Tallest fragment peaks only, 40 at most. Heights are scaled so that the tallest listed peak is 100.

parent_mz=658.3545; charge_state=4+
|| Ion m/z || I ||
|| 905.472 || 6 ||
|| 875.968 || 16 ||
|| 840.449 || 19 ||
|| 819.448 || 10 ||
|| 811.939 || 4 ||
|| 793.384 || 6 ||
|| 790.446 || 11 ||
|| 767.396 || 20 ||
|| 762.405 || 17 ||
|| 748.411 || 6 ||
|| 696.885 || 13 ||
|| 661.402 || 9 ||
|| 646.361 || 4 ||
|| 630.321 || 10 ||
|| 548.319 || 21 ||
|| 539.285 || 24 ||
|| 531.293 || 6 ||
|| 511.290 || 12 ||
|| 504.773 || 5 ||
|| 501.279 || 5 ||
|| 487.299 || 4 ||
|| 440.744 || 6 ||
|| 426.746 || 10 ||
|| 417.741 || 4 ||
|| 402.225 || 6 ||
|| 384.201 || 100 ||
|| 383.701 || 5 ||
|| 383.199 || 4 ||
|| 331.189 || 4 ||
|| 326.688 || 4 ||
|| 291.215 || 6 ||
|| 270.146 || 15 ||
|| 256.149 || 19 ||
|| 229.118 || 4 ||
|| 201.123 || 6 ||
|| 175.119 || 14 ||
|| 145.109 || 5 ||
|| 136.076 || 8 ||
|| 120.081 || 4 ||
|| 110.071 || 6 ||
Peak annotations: 175.119 [y1]; 548.319 [y4]; 661.402 [y5]; 790.446 [y6]; 905.472 [y7]; 646.361 [y9^2]; 696.885 [y10^2]; 762.405 [y11^2]; 811.939 [y12^2]; 840.449 [y13^2]; 875.968 [y14^2]; 331.189 [b1]; 402.225 [b2]; 539.285 [b3]; 270.146 [b3^2]; 326.688 [b4^2]; 767.396 [b5]; 384.201 [b5^2]; 440.744 [b6^2]; 504.773 [b8^2]; 531.293 [y4-NH3]; 511.290 [a3]; 201.123 [int. LD-CO]; 229.118 [int. LD]; 110.071 [imm(H)]; 136.076 [imm(Y)]; 145.109 [tag ion]
Putative peptide: [iTRAQ4plex]-WAHLDIAGVMTNK[iTRAQ4plex]DEIPYLR, near certain, 99%
PTMs: an iTRAQ 4-plex tag on the N-terminus and an iTRAQ 4-plex tag on K13; Molecular formula: C114[13C]6H188N30[15N]2O32S; Theoretical neutral mass: 2629.3930 Da; Mass error: -1.6 ppm; Bond coverage: 16 of 19; Protein match: Cytosol aminopeptidase (Lap3, Q9CPY7); Protein positions: 477-496; Species: Mus musculus

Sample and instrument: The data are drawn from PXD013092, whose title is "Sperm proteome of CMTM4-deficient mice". In terms of species, the sample is from Mus musculus. Conditions of this sample: material: sperm; itraq mix: Cmtm4 knockout and wild type. The protease used was trypsin. Spectra from Q Exactive.